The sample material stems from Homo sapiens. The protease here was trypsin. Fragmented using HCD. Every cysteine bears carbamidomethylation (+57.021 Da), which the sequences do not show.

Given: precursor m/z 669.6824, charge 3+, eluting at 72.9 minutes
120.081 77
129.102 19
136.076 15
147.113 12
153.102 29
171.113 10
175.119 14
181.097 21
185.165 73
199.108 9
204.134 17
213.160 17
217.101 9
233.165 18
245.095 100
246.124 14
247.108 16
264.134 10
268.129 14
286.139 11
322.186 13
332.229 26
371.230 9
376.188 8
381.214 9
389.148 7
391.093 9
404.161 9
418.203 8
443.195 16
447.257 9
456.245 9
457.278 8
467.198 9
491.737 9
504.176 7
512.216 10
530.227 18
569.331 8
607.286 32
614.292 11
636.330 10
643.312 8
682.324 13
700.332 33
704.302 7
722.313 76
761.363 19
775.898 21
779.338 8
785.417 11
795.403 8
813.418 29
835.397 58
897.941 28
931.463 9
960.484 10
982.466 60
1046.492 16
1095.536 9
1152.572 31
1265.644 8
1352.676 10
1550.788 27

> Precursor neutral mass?
Neutral mass = 3 × (m/z − 1.00728) = 2006.025 Da.

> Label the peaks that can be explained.
immonium F = 120.081, y1-H2O+ = 129.102, y1+ = 147.113, internal IG = 171.113, internal PT-H2O = 181.097, a2+ = 185.165, internal PT = 199.108, y2+ = 204.134, b2+ = 213.160, internal PM[+15.9949]-CO = 217.101, internal PM[+15.9949] = 245.095, internal PTS-H2O = 268.129, internal PTS = 286.139, y3+ = 332.229, internal SIGI = 371.230, internal FLD = 376.188, internal LDC = 389.148, internal DCD = 391.093, internal CDK = 404.161, y7++ = 418.203, internal PM[+15.9949]PT = 443.195, y4+ = 447.257, internal PTSIG = 456.245, y8++ = 491.737, internal LDCD = 504.176, internal PM[+15.9949]PTS = 530.227, internal PTSIGI = 569.331, y5+ = 607.286, internal PM[+15.9949]PTSI = 643.312, y6-H2O+ = 704.302, y6+ = 722.313, y14++ = 775.898, y7+ = 835.397, y16++ = 897.941, y8+ = 982.466, y10+ = 1152.572, y11+ = 1265.644, y12+ = 1352.676, y14+ = 1550.788

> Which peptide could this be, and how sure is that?
VLPM[+15.9949]PTSIGIFLDCDKGK
Assignment confidence: 0.99
Competing matches: -

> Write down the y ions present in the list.
y1, y2, y3, y4, y5, y6, y7, y8, y10, y11, y12, y14 and y16.